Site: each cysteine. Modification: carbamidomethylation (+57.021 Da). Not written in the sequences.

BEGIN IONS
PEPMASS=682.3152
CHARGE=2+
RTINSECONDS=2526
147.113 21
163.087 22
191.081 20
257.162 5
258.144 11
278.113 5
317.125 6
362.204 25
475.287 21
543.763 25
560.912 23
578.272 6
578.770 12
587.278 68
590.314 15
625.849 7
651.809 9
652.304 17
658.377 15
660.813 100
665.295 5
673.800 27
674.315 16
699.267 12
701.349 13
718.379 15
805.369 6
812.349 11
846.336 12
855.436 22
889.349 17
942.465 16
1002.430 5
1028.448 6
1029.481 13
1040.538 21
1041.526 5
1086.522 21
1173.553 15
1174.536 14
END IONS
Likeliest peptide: [+43.0058]-FSGSSHQDLSQK
Est. probability: 0.99
Competing matches: none
Mods: carbamylation on the N-terminus
Chemical formula: C56H86N18O22
Error: -0.4 ppm
Explained intensity: 59%
Cleavages seen: 9 of 11
Order not fixed by the main ion series: G3-S4, S10-Q11
What each peak is:
  587.278 y11(2+)
  673.800 parent-NH3(2+)
  543.763 y10(2+)
  362.204 y3
  163.087 a1
  855.436 y7
  475.287 y4
  147.113 y1
  1086.522 y10
  191.081 b1
  889.349 b8
  942.465 y8
  718.379 y6
  590.314 y5
  1173.553 y11
  701.349 y6-NH3
  578.770 y11-NH3(2+)
  258.144 y2-NH3
  578.272 y11-H2O(2+)
  317.125 b3-H2O
  1002.430 b9
  278.113 b2
  257.162 y2-H2O

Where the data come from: The sample was taken from Homo sapiens. The sample: strain: NB4; material: cells; medium: RPMI-1640; method: label-free nanoLC-MS/MS, Q Exactive, Top10 HCD. Method used for fragmentation: HCD.